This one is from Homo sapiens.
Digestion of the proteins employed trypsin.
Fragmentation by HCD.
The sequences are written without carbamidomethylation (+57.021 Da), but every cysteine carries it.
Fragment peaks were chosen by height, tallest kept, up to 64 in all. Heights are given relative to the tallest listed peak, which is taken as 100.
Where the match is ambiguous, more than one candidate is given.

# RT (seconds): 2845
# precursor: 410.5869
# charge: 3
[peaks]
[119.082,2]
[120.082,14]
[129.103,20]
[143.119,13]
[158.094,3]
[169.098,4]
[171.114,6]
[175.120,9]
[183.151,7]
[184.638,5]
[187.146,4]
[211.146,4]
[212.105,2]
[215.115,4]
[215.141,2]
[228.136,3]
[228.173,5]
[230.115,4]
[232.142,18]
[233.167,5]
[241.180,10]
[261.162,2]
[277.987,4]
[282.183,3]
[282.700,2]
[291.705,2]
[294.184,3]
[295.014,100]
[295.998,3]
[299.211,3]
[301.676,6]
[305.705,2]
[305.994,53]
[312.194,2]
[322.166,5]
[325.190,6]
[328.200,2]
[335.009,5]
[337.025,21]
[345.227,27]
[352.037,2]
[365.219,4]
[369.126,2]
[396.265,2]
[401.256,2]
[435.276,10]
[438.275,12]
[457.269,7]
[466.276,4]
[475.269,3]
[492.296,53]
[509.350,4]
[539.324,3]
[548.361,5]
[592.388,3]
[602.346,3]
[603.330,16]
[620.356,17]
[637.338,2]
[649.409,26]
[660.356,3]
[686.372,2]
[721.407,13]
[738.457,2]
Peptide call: VKAPITQFLGR, firm, 99%
PTMs: none
Elemental formula: C57H96N16O14
Calculated mass: 1228.7292 Da
Intensity explained: 37%
Backbone bonds with an ion: 9 of 10
Protein: Cilia- and flagella-associated protein 46 (CFAP46, Q8IYW2)
Protein positions: 75-85
Neutral mass: 1228.739 Da
Peaks accounted for: 120.08 = imm(F) | 158.09 = y1-NH3 | 175.12 = y1 | 211.15 = b2-NH3 | 215.12 = y2-NH3 | 228.17 = b2 | 232.14 = y2 | 282.18 = b3-NH3 | 294.18 = internal PIT-H2O | 299.21 = b3 | 305.71 = b6²⁺ | 312.19 = internal PIT | 328.20 = y3-NH3 | 345.23 = y3 | 396.27 = b4 | 457.27 = y8-H2O²⁺ | 466.28 = y8²⁺ | 475.27 = y4-NH3 | 492.30 = y4 | 509.35 = b5 | 592.39 = b6-H2O | 603.33 = y5-NH3 | 620.36 = y5 | 721.41 = y6 | 738.46 = b7